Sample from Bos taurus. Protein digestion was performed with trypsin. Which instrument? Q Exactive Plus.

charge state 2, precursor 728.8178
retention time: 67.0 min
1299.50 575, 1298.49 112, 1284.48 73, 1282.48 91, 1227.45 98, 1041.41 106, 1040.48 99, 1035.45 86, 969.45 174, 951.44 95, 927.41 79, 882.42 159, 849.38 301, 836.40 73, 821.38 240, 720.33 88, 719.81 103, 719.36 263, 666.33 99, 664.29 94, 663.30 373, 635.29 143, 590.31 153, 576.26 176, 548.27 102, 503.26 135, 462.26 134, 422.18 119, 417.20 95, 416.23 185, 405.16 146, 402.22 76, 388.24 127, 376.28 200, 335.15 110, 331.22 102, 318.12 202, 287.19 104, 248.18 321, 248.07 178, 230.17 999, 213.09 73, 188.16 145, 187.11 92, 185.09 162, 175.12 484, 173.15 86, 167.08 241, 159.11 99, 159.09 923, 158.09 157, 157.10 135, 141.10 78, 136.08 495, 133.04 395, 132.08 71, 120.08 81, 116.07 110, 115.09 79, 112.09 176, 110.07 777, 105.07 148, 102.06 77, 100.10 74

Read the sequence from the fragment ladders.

From precursor m/z 728.8178 and charge 2+, the neutral mass comes to 1455.621 Da.

From a start of water plus a proton (19.018), the y ions read from the C-terminal end:
y1 175.12: +156.10 = R
y2 335.15: +160.03 = C(+57.02)
y3 422.18: +87.03 = S
y? 1041.41: +619.23 = a gap, not read here
What remains between the final y ion and the whole peptide (MH+)? 415.22 = a gap that may be A + D, or E + G, after taking off the terminal +229.16 (this step gives no order)

b series, reading in from the N-terminus, initial value a proton (1.007):
b1 287.19: +286.18 = G with the terminal +229.16
b2 416.23: +129.04 = E
b3 576.26: +160.03 = C(+57.02)
b4 663.30: +87.04 = S
b5 849.38: +186.08 = W
b6 1035.45: +186.07 = W
From the last b ion to the whole peptide (MH+ - H2O): 403.17 = a gap, not read here

This spectrum was matched to (+229.16)-GEC(+57.02)SWWSC(+57.02)R, which has a computed mass of 1455.623 Da.

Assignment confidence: 0.99
Peak labels:
- tag ion, 230.17
- imm W, 159.09
- y1, 175.12
- imm C(cam), 133.04
- b4, 663.30
- b5, 849.38
- a5, 821.38
- y2-NH3, 318.12
- b2, 416.23
- b3, 576.26
- imm R-NH3, 112.09
- y1-NH3, 158.09
- y3-NH3, 405.16
- a2, 388.24
- y3, 422.18
- y2, 335.15
- y7, 1041.41
- b1, 287.19
- parent-H2O^2+, 719.81
- a3, 548.27
- b6, 1035.45
- imm E, 102.06